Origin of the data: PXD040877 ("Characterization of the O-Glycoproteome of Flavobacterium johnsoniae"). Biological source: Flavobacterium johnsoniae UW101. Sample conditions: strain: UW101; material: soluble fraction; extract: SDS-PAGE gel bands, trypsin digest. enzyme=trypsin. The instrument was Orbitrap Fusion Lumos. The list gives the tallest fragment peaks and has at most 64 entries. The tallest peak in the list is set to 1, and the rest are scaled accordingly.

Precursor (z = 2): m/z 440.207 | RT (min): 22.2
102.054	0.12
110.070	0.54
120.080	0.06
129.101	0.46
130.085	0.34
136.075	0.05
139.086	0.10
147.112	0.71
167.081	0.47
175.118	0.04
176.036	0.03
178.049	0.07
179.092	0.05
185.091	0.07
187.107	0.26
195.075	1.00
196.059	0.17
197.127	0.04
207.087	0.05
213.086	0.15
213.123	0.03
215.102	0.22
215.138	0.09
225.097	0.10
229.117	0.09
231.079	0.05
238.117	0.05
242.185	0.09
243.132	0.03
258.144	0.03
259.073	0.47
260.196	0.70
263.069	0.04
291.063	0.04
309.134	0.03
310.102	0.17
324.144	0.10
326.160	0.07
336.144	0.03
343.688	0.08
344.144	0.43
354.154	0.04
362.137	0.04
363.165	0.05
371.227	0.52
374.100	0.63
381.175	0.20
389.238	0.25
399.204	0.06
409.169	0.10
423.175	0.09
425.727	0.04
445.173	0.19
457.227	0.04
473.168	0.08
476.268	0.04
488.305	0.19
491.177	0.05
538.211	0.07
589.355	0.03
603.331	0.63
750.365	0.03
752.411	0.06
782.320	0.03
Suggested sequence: EM[Oxidation]DVEIK
ID confidence: 99%
Chemical formula: C36H62N8O15S
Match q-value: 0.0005
From protein: DNA polymerase I (polA, A5FJH6)
Protein positions: 576-582
Protein's organism: Flavobacterium johnsoniae
Measured neutral mass: 878.399 Da
Assignments: a1 = 102.05, y1-18 = 129.10, y1-17 = 130.09, y1 = 147.11, DV-28 internal = 187.11, b2-64 = 213.09, DV internal = 215.10, EI-28 internal = 215.14, VE internal = 229.12, y2-18 = 242.19, EI internal = 243.13, b2-18 = 259.07, y2 = 260.20, M[Oxidation]D internal = 263.07, DVE internal = 344.14, M[Oxidation]DV internal = 362.14, y3-18 = 371.23, b3-18 = 374.10, y3 = 389.24, DVEI internal = 457.23, b4-18 = 473.17, y4 = 488.31, b4 = 491.18, y5 = 603.33, y6 = 750.37